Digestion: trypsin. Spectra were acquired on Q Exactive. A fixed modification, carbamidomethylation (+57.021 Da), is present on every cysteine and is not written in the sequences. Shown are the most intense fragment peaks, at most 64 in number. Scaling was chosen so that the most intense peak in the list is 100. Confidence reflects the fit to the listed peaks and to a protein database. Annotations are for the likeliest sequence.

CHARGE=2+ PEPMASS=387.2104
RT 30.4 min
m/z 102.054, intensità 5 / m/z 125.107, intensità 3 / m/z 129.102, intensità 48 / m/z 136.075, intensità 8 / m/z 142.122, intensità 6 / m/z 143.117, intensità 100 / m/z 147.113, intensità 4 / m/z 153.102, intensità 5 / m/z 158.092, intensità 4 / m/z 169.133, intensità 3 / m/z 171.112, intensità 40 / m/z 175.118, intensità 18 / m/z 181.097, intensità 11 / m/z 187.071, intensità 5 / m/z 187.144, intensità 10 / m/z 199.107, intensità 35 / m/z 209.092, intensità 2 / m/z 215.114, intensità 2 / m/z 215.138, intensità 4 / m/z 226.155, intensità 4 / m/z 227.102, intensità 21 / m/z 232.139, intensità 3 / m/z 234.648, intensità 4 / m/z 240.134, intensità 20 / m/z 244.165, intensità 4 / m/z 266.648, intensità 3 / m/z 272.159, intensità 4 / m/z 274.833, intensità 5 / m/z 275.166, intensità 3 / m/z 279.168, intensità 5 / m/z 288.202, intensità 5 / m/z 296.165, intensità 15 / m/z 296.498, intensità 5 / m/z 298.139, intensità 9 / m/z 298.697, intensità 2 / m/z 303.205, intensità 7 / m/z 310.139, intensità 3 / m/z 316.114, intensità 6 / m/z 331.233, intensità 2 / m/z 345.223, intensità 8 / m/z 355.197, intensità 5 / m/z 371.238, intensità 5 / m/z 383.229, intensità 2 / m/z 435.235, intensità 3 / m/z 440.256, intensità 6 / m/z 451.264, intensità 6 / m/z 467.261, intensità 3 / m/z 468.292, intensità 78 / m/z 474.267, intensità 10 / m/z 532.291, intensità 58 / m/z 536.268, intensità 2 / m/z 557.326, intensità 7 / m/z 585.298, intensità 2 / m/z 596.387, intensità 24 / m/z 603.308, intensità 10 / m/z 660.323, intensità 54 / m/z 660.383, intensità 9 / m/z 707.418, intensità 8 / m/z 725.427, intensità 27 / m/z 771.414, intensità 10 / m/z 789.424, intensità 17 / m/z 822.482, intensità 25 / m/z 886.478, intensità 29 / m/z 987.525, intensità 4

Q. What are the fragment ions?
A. 143.117 is a2 | 660.323 is y6 | 171.112 is b2 | 175.118 is y1 | 474.267 is y4 | 603.308 is y5 | 345.223 is y3 | 316.114 is internal-GEE | 153.102 is b2-18 | 102.054 is immonium E | 272.159 is a3 | 158.092 is y1-17 | 232.139 is y2 | 215.114 is y2-17 | 585.298 is y5-18

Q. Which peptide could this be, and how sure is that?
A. IGEELGR (99%)
Likely co-fragmented peptide: GLTPEKPM[Oxidation]IR (3+), giving 288.202 is y2 | 435.235 is y3 | 532.291 is y4 | 660.383 is y5 | 789.424 is y6 | 886.478 is y7 | 987.525 is y8